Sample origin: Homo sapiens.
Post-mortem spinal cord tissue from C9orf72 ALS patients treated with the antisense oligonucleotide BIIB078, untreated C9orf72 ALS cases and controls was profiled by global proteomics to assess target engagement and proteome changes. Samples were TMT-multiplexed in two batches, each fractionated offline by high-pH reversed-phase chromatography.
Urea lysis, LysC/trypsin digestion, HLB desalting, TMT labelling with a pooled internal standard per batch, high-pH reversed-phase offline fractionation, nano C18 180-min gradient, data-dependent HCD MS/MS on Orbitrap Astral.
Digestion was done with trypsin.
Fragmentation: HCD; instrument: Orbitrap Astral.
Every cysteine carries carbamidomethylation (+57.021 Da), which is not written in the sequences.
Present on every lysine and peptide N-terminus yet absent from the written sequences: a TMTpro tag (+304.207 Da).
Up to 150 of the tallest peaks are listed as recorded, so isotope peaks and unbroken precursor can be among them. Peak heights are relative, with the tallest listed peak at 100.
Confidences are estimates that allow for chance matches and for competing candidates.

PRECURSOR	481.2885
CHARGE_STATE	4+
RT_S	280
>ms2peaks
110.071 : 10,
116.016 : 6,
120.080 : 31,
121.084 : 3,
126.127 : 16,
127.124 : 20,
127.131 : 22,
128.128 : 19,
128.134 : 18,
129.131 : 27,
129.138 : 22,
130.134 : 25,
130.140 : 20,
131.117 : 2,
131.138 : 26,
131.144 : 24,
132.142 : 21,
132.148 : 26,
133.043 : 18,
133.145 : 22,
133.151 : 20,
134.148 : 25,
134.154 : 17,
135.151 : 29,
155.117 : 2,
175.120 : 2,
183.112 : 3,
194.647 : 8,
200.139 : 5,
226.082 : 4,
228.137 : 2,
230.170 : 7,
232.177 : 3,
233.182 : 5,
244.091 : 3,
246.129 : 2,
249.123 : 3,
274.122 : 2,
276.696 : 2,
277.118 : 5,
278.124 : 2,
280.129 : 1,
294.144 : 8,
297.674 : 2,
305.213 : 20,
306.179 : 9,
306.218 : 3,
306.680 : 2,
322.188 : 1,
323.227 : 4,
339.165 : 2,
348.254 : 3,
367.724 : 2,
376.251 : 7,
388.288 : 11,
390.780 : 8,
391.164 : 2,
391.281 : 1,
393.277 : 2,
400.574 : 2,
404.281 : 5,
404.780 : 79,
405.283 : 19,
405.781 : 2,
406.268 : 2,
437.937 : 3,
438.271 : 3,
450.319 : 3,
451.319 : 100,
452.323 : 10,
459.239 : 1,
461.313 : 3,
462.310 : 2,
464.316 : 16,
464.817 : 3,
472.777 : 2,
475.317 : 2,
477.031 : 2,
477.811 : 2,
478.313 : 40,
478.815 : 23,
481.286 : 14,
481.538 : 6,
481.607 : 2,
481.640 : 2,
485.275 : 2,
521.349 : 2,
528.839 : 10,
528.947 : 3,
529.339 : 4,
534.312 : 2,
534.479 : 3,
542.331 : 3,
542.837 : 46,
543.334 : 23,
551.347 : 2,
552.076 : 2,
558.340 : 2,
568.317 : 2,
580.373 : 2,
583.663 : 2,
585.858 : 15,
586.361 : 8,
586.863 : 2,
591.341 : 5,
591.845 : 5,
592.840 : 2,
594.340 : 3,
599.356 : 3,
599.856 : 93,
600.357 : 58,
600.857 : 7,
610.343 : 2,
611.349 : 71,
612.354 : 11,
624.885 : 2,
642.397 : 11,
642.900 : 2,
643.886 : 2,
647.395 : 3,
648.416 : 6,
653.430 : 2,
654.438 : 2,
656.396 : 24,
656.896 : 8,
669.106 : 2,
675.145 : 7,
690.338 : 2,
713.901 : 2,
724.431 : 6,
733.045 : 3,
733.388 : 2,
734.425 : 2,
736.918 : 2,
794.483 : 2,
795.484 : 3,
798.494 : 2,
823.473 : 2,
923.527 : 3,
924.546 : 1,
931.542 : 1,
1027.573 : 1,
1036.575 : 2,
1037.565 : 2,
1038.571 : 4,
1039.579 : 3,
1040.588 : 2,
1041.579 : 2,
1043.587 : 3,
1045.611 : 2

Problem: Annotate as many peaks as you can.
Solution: y1 +K 451.319, y2 +C 611.349, y2 2+ 306.179, y3 +L 724.431, b1 +A 376.251, b2 2+ +K 404.780, b3 2+ +F 478.313, b4 2+ +E 542.837, b5 2+ +N 599.856, b6 2+ +L 656.396, b5-NH3 2+ 591.341, b6-H2O 2+ 647.395, a1 348.254, prec-NH3 4+ 477.031, prec 4+ 481.286, int. EN-H2O 226.082, int. EN 244.091, int. FE-CO 249.123, int. LC 274.122, int. FE 277.118, int. KF 580.373, imm. F 120.080, imm. C(cam) 133.043, tag ion 305.213, reporter 126.127, reporter 127.124, reporter 127.131, reporter 128.128, reporter 128.134, reporter 129.131, reporter 129.138, reporter 130.134, reporter 130.140, reporter 131.138, reporter 131.144, reporter 132.142, reporter 132.148, reporter 133.145, reporter 133.151, reporter 134.148, reporter 134.154, reporter 135.151, imm. F isotope 121.084, int. FE isotope 278.124, tag ion isotope 306.218, y2 2+ isotope 306.680, b2 2+ isotope 405.283, b2 2+ 2nd isotope 405.781, y1 isotope 452.323, b3 2+ isotope 478.815, prec 4+ isotope 481.538, b4 2+ isotope 543.334, b5-NH3 2+ isotope 591.845, b5 2+ isotope 600.357, b5 2+ 2nd isotope 600.857, y2 isotope 612.354, b6 2+ isotope 656.896

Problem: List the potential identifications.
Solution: AKFENLCK (99%)

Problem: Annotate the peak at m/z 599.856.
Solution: m/z 599.856 represents b5 2+, namely the first 5 residues (AKFEN), charge 2+.

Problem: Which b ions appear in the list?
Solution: b1, b2, b3, b4, b5 and b6.

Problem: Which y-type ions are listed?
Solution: y1, y2 and y3.

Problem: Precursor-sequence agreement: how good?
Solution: The deviation from the calculated m/z of 481.2892 is -1.5 ppm.